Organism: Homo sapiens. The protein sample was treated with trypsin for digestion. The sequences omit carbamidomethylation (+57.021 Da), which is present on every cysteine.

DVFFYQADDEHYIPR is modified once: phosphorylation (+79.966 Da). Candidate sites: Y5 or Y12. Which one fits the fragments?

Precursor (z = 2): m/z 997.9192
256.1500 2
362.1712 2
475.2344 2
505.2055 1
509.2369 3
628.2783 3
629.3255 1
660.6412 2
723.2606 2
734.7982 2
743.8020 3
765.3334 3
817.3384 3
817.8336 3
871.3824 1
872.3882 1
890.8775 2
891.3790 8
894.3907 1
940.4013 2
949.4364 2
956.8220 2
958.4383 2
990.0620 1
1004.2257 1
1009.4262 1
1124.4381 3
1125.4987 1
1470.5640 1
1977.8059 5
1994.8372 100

The ions y4 at 628.2783, y5 at 765.3334 and y8 at 1124.4381 fit Y12 and not Y5. The modification sits at Y12, so the peptide is DVFFYQADDEHY[+79.9663]IPR.

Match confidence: 99%
Peaks accounted for:
1994.84: precursor
628.28: y4
1124.44: y8
817.83: y12²⁺ iso1
509.24: b4
765.33: y5
817.34: y12²⁺
743.80: y11²⁺
734.80: y11-H2O²⁺
890.88: y13²⁺
362.17: b3
940.40: y14²⁺
1009.43: y7
894.39: y6
871.38: b7
505.21: y7²⁺